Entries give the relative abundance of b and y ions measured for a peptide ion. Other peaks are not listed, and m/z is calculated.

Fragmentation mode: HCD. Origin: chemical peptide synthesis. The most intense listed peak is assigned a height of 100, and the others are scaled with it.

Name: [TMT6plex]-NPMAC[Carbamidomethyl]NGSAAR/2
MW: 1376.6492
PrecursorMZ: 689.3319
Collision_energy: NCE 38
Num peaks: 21
175.119 50 y(1)
246.156 3 y(2)
317.193 4 y(3)
344.213 100 b(1)
404.225 4 y(4)
441.266 10 b(2)
461.247 7 y(5)
517.729 4 y(10)²⁺
572.306 21 b(3)
575.290 6 y(6)
643.344 22 b(4)
735.320 10 y(7)
803.374 7 b(5)
806.357 19 y(8)
917.417 4 b(6)
937.398 8 y(9)
974.439 5 b(7)
1034.451 73 y(10)
1061.471 5 b(8)
1132.508 7 b(9)
1203.545 9 b(10)

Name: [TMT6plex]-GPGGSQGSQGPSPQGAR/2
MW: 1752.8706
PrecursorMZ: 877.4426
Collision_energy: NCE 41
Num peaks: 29
175.119 76 y(1)
246.156 9 y(2)
287.192 100 b(1)
303.178 22 y(3)
384.244 7 b(2)
431.236 5 y(4)
441.266 24 b(3)
498.287 29 b(4)
528.289 65 y(5)
585.319 36 b(5)
615.321 7 y(6)
712.374 41 y(7)
713.378 57 b(6)
734.350 9 y(16)²⁺
769.395 66 y(8)
770.399 54 b(7)
857.431 42 b(8)
897.454 18 y(9)
984.486 19 y(10)
985.490 56 b(9)
1041.507 50 y(11)
1042.511 62 b(10)
1139.564 5 b(11)
1169.566 21 y(12)
1226.596 28 b(12)
1256.598 16 y(13)
1313.619 17 y(14)
1370.641 16 y(15)
1467.693 42 y(16)

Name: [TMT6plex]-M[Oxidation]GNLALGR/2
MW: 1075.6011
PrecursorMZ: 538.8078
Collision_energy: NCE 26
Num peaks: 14
175.119 100 y(1)
232.140 12 y(2)
345.224 10 y(3)
377.206 34 b(1)
416.262 12 y(4)
434.227 7 b(2)
529.346 11 y(5)
548.270 13 b(3)
643.389 8 y(6)
661.354 32 b(4)
700.410 59 y(7)
732.391 77 b(5)
845.475 50 b(6)
902.497 49 b(7)

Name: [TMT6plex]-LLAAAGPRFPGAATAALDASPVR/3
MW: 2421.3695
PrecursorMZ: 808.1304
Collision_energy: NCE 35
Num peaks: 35
175.119 26 y(1)
343.254 46 b(1)
371.240 10 y(3)
456.338 17 b(2)
458.272 10 y(4)
490.316 31 b(8)²⁺
527.375 17 b(3)
529.309 100 y(5)
563.850 6 b(9)²⁺
598.413 14 b(4)
644.336 13 y(6)
648.849 7 y(14)²⁺
669.450 15 b(5)
711.925 5 b(13)²⁺
726.471 16 b(6)
757.420 11 y(7)
762.448 15 b(14)²⁺
797.967 19 b(15)²⁺
828.457 13 y(8)
833.486 29 b(16)²⁺
877.471 7 y(18)²⁺
890.028 8 b(17)²⁺
899.495 11 y(9)
947.541 86 b(18)²⁺
948.508 32 y(20)²⁺
983.060 11 b(19)²⁺
984.026 28 y(21)²⁺
1000.542 13 y(10)
1026.576 20 b(20)²⁺
1040.568 39 y(22)²⁺
1071.579 13 y(11)
1124.636 12 b(22)²⁺
1199.638 10 y(13)
1296.691 37 y(14)
1443.759 12 y(15)

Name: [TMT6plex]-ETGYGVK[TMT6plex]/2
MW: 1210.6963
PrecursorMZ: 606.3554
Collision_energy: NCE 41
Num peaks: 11
359.213 81 b(1)
376.276 100 y(1)
460.260 15 b(2)
517.282 40 b(3)
532.366 48 y(3)
680.345 18 b(4)
695.429 11 y(4)
737.367 47 b(5)
752.450 15 y(5)
836.435 22 b(6)
853.498 44 y(6)

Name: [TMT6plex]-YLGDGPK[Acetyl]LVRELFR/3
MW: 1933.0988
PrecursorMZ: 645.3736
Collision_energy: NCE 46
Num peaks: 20
175.119 100 y(1)
322.187 14 y(2)
360.711 1 y(5)²⁺
393.234 52 b(1)
435.271 20 y(3)
466.787 2 y(7)²⁺
506.318 16 b(2)
563.339 14 b(3)
564.314 14 y(4)
600.367 2 y(9)²⁺
628.877 32 y(10)²⁺
678.366 41 b(4)
685.903 2 b(10)²⁺
714.902 1 y(12)²⁺
735.387 20 b(5)
750.425 2 b(11)²⁺
771.444 2 y(13)²⁺
832.440 2 b(6)
1002.546 3 b(7)
1214.698 1 b(9)

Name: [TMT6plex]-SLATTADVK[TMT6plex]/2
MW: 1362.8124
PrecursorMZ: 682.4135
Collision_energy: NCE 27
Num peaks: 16
317.202 20 b(1)
376.276 29 y(1)
430.286 22 b(2)
475.344 100 y(2)
501.323 28 b(3)
590.371 10 y(3)
602.371 16 b(4)
661.408 14 y(4)
703.419 10 b(5)
762.456 12 y(5)
774.456 6 b(6)
863.504 15 y(6)
889.483 57 b(7)
934.541 15 y(7)
988.551 9 b(8)
1047.625 8 y(8)

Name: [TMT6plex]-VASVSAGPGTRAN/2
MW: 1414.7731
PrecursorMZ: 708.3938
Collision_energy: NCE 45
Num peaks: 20
133.061 13 y(1)
204.098 5 y(2)
329.239 100 b(1)
360.199 11 y(3)
400.276 71 b(2)
461.247 5 y(4)
487.308 90 b(3)
518.268 3 y(5)
586.376 42 b(4)
606.849 10 b(11)²⁺
615.321 11 y(6)
672.342 13 y(7)
673.408 59 b(5)
743.379 8 y(8)
744.445 25 b(6)
801.467 50 b(7)
830.411 12 y(9)
929.480 4 y(10)
1016.512 8 y(11)
1087.549 13 y(12)

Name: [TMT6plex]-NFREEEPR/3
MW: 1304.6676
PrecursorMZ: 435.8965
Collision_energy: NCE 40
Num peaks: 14
175.119 54 y(1)
272.172 100 y(2)
324.195 11 b(3)²⁺
344.213 38 b(1)
388.716 8 b(4)²⁺
401.214 7 y(3)
408.204 1 y(6)²⁺
453.238 26 b(5)²⁺
481.738 2 y(7)²⁺
491.282 17 b(2)
517.759 13 b(6)²⁺
530.257 14 y(4)
566.285 2 b(7)²⁺
659.299 16 y(5)

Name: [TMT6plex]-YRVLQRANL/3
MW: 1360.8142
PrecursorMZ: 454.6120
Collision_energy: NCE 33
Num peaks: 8
132.102 50 y(1)
275.171 100 b(2)²⁺
381.247 50 b(4)²⁺
393.234 25 b(1)
445.276 75 b(5)²⁺
601.342 100 y(5)
714.426 50 y(6)
813.494 25 y(7)

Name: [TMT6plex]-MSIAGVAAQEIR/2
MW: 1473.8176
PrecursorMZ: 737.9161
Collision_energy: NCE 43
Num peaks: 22
175.119 97 y(1)
288.203 100 y(2)
361.211 60 b(1)
417.246 8 y(3)
448.243 82 b(2)
545.304 6 y(4)
561.327 35 b(3)
616.341 8 y(5)
632.364 30 b(4)
687.378 11 y(6)
689.385 84 b(5)
786.447 3 y(7)
788.454 34 b(6)
843.468 13 y(8)
859.491 23 b(7)
914.505 19 y(9)
930.528 12 b(8)
1027.589 7 y(10)
1058.587 3 b(9)
1114.621 16 y(11)
1187.629 2 b(10)
1300.713 5 b(11)

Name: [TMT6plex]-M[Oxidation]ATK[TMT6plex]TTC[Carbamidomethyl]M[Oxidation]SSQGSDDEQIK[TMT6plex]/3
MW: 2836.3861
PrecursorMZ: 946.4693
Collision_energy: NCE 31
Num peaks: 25
376.276 100 y(1)
377.206 20 b(1)
489.360 43 y(2)
554.825 15 b(6)²⁺
617.418 37 y(3)
708.358 25 b(8)²⁺
746.461 79 y(4)
751.875 20 b(9)²⁺
795.391 33 b(10)²⁺
859.420 29 b(11)²⁺
861.488 71 y(5)
931.447 15 b(13)²⁺
976.515 29 y(6)
988.960 27 b(14)²⁺
1046.474 33 b(15)²⁺
1063.547 25 y(7)
1110.995 17 b(16)²⁺
1120.568 75 y(8)
1175.024 25 b(17)²⁺
1195.583 15 y(17)²⁺
1231.101 14 y(18)²⁺
1231.566 42 b(18)²⁺
1248.627 21 y(9)
1335.659 21 y(10)
1422.691 20 y(11)

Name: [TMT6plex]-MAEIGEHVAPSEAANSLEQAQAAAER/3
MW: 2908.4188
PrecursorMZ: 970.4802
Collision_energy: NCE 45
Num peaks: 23
175.119 24 y(1)
304.162 3 y(2)
361.211 30 b(1)
375.199 4 y(3)
432.248 29 b(2)
446.236 5 y(4)
499.252 23 b(7)²⁺
517.273 6 y(5)
548.787 2 b(8)²⁺
561.290 100 b(3)
584.305 2 b(9)²⁺
645.331 3 y(6)
674.374 32 b(4)
716.369 5 y(7)
731.396 58 b(5)
844.427 7 y(8)
860.439 78 b(6)
973.470 3 y(9)
997.497 7 b(7)
1086.554 2 y(10)
1096.566 1 b(8)
1173.586 2 y(11)
1287.629 2 y(12)